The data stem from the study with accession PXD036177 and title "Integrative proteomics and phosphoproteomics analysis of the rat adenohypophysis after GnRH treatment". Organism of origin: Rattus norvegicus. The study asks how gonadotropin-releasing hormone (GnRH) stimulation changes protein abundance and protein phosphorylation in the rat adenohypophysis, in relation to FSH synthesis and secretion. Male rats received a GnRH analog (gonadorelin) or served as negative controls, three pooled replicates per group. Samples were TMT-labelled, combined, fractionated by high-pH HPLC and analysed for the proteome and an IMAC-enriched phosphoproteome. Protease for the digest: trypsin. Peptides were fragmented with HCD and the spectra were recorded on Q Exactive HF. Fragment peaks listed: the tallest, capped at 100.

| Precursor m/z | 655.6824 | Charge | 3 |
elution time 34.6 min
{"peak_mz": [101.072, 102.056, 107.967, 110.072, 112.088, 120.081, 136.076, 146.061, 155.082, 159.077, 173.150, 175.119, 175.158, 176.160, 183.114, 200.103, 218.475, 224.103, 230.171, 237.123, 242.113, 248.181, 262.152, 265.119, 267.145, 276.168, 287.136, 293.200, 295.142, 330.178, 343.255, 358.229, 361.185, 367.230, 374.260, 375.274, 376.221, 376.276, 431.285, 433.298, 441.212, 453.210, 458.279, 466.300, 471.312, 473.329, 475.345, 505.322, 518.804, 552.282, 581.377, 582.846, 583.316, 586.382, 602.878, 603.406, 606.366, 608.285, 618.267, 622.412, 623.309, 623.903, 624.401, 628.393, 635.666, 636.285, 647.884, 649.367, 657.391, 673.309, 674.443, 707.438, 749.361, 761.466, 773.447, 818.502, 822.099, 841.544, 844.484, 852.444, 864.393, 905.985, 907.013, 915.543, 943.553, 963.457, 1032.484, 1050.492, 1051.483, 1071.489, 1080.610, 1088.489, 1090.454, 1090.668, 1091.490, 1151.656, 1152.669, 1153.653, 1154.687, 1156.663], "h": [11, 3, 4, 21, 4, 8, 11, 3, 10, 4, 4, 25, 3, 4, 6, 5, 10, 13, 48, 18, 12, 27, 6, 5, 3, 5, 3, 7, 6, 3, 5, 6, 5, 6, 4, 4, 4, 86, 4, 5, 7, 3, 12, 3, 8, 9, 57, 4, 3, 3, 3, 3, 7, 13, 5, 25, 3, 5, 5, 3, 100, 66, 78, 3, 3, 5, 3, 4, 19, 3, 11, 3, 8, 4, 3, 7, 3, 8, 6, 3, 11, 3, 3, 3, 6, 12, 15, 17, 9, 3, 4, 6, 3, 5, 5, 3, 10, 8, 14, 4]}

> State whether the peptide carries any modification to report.
Yes, a TMT 6/10/11-plex tag on K16.

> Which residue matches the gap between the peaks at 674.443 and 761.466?
Taking the difference yields 87.023, in agreement with serine (S), residue mass 87.032.

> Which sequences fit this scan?
TYFSHIDVSPGSAQVK(tmt) (almost certain)

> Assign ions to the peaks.
101.072: imm. Q; 110.072: imm. H; 120.081: imm. F; 136.076: imm. Y; 224.103: int(SPG-H2O); 230.171: intact tag; 237.123: a(2); 242.113: int(SPG); 265.119: b(2); 287.136: int(SAQ); 376.276: y(1); 441.212: int(PGSAQ); 453.210: int(SHID); 458.279: y(7)²⁺; 475.345: y(2); 586.382: y(3)-NH3; 603.406: y(3); 608.285: a(5); 618.267: b(5)-H2O; 636.285: b(5); 674.443: y(4); 749.361: b(6); 761.466: y(5); 818.502: y(6); 864.393: b(7); 915.543: y(7); 963.457: b(8); 1032.484: b(9)-H2O; 1050.492: b(9)